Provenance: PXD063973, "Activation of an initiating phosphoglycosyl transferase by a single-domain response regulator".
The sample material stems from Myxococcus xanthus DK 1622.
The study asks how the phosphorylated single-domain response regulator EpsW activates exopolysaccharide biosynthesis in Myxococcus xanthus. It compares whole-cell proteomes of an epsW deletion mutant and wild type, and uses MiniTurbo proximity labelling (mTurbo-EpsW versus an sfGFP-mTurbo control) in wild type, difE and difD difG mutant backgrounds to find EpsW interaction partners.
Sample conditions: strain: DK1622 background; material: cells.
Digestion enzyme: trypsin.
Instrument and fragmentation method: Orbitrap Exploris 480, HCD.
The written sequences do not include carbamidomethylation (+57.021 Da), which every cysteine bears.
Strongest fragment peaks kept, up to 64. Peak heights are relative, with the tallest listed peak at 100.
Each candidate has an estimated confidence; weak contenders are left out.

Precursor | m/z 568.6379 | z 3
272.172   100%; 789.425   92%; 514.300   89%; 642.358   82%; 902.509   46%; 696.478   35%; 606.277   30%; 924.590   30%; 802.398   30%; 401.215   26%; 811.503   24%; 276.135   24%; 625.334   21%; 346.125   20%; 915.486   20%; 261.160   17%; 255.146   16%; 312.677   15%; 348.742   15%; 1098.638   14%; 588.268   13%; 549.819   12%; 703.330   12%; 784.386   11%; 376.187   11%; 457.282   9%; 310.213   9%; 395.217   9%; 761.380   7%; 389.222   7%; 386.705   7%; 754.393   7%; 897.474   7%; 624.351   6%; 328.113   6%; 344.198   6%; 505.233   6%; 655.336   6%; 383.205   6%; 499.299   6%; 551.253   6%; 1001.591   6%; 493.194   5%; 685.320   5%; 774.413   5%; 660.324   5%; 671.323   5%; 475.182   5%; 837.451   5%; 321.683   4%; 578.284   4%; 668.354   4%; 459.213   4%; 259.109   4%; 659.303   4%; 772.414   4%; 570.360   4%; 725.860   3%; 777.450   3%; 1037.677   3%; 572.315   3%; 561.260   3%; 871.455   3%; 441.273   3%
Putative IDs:
  FIDETPVLFQLEPR 99%
Formula: C80H122N18O23; Theoretical neutral mass: 1702.8930 Da; Error: -0.7 ppm; Explained intensity: 78%; Bonds covered: 11 of 13; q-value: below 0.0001; From protein: Pyruvate carboxylase (pyc, Q1D5L2); Protein positions: 454-467; Taxon: Myxococcus xanthus; Measured neutral mass: 1702.892 Da; Order not fixed by the main ion series: F1-I2, P13-R14
Marked peaks:
272.172   100% = y2; 789.425   92% = y6; 514.300   89% = y4; 642.358   82% = y5; 902.509   46% = y7; 696.478   35% = ?; 606.277   30% = b5; 924.590   30% = ?; 802.398   30% = b7; 401.215   26% = y3; 811.503   24% = ?; 276.135   24% = internal FQ; 625.334   21% = y5-NH3; 346.125   20% = internal DET; 915.486   20% = b8; 261.160   17% = b2; 255.146   16% = y2-NH3; 312.677   15% = y5-H2O²⁺; 348.742   15% = ?; 1098.638   14% = y9; 588.268   13% = b5-H2O; 549.819   12% = y9²⁺; 703.330   12% = b6; 784.386   11% = b7-H2O; 376.187   11% = b3; 457.282   9% = internal PVLF; 310.213   9% = internal PVL; 395.217   9% = y6²⁺; 761.380   7% = ?; 389.222   7% = internal LFQ; 386.705   7% = y6-NH3²⁺; 754.393   7% = ?; 897.474   7% = b8-H2O; 624.351   6% = y5-H2O; 328.113   6% = internal DET-H2O; 344.198   6% = ?; 505.233   6% = b4; 655.336   6% = ?; 383.205   6% = y3-H2O; 499.299   6% = ?; 551.253   6% = ?; 1001.591   6% = ?; 493.194   5% = ?; 685.320   5% = b6-H2O; 774.413   5% = ?; 660.324   5% = ?; 671.323   5% = ?; 475.182   5% = ?; 837.451   5% = ?; 321.683   4% = y5²⁺; 578.284   4% = a5; 668.354   4% = ?; 459.213   4% = ?; 259.109   4% = ?; 659.303   4% = ?; 772.414   4% = ?; 570.360   4% = ?; 725.860   3% = ?; 777.450   3% = ?; 1037.677   3% = ?; 572.315   3% = ?; 561.260   3% = ?; 871.455   3% = ?; 441.273   3% = ?
Likely interfering peptide: VLIDPVLVLR, charge 2, m/z 568.87; its peaks: 441.273 [b4] | 696.478 [y6] | 811.503 [y7] | 924.590 [y8] | 1037.677 [y9]